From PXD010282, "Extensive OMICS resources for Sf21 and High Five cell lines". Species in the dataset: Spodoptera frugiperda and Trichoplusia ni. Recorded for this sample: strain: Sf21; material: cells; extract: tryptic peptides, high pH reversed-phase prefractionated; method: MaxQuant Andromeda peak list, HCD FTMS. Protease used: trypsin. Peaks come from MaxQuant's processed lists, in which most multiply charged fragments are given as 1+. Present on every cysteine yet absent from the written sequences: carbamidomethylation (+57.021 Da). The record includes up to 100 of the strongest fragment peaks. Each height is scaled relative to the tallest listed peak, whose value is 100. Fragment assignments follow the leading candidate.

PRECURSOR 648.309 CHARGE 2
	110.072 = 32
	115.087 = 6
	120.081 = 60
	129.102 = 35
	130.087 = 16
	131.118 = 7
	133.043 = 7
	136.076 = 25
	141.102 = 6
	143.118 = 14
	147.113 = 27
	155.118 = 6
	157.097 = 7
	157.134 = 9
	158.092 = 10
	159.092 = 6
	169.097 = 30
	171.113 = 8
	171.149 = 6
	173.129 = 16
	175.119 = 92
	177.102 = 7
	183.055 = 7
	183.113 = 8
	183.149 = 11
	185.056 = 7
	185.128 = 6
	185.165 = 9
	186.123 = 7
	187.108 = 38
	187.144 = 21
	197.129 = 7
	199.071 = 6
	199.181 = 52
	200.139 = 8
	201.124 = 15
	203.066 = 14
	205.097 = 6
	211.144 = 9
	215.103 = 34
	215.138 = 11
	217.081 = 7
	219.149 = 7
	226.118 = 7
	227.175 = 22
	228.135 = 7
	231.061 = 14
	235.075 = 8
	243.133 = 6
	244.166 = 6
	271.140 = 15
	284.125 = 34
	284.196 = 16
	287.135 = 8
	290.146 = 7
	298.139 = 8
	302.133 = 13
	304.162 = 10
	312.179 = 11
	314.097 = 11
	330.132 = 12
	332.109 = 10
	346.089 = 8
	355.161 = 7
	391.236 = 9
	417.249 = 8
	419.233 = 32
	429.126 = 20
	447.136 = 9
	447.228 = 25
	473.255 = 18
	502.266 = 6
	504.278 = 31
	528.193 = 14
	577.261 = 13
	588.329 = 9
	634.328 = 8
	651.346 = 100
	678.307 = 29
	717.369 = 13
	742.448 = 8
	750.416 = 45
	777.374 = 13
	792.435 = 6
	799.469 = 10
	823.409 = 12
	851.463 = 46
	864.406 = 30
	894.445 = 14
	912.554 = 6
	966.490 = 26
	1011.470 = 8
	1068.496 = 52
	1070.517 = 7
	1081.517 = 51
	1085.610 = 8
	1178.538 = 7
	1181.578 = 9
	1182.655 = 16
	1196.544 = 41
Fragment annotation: 651.35 is y5, 175.12 is y1, 120.08 is F immonium, 1081.52 is y9, 851.46 is y7, 750.42 is y6, 1196.54 is y10, 187.11 is a2, 215.10 is b2, 504.28 is y4, 966.49 is y8, 528.19 is b5-H2O, 302.13 is a3, 330.13 is b3, 314.10 is int(DDT-H2O), 158.09 is y1-NH3, 304.16 is y2, 332.11 is int(DDT), 447.14 is int(DDDT), 417.25 is y3, 346.09 is int(DDD), 287.14 is y2-NH3, 1178.54 is y10-H2O
Matches:
1. VDDDTVFSLER: very high
Calculated monoisotopic mass: 1294.6041 Da
Bond coverage: 10 of 10
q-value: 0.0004
Observed mass: 1294.603 Da
Stretches of unproven order: none